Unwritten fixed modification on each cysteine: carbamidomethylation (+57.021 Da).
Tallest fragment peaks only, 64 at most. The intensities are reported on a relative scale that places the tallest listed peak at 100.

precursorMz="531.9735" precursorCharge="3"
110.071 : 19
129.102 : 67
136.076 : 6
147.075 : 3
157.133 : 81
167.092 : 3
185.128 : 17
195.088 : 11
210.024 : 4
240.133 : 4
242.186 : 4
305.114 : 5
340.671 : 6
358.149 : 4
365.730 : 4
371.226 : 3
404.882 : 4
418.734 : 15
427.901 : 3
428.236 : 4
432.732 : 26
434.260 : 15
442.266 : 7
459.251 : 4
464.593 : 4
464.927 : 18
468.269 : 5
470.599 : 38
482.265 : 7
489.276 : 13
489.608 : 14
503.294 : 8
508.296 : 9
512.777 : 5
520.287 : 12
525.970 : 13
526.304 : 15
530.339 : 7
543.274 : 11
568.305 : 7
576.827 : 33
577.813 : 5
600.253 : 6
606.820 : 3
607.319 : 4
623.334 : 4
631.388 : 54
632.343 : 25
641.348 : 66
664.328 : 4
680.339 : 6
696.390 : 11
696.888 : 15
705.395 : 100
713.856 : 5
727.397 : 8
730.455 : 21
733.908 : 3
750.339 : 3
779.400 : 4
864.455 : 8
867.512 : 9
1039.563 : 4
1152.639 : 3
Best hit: AIKELGDHVTNLRK
Match confidence: 99%
Mods: none
Elemental formula: C69H120N22O21
Error: -0.7 ppm
Cleavages seen: 9 of 13
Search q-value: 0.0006
From protein: Ferritin heavy chain (FTH1, P02794)
Protein positions: 145-158
Protein's organism: Homo sapiens
Residues whose order the peaks leave open: G6-D7, N11-K14
Fragment ions:
- y4, 530.339
- y5, 631.388
- y6, 730.455
- y6++, 365.730
- y7, 867.512
- y7++, 434.260
- y9, 1039.563
- y9++, 520.287
- y10, 1152.639
- y10++, 576.827
- y11++, 641.348
- y11+++, 427.901
- y12++, 705.395
- y12+++, 470.599
- y13+++, 508.296
- b2, 185.128
- b4, 442.266
- b7, 727.397
- b8, 864.455
- b8++, 432.732
- b9++, 482.265
- y1-H2O, 129.102
- y11-H2O++, 632.343
- y12-H2O++, 696.390
- y12-NH3++, 696.888
- a2, 157.133
- p-H2O+++, 525.970
- internal-IK, 242.186
- internal-IKE, 371.226
- immonium H, 110.071
- y11+++ isotope, 428.236
- p-H2O+++ isotope, 526.304

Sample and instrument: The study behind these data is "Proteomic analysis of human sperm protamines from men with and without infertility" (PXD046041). This one is from Homo sapiens. The study assesses protamine isoforms and post-translational modifications in human sperm to find how they differ in infertile men with reduced sperm motility or low sperm count. Sperm from fertile normozoospermic men, infertile asthenozoospermic men and infertile oligoasthenoteratozoospermic men were analysed by top-down and bottom-up LC-MS. These bottom-up runs digest gel-isolated protamine bands with trypsin, chymotrypsin or elastase. Recorded for this sample: material: sperm; extract: acid-extracted protamines, gel bands of protamine 1 and 2. The sample was digested using trypsin. These spectra were measured on Orbitrap Fusion Lumos.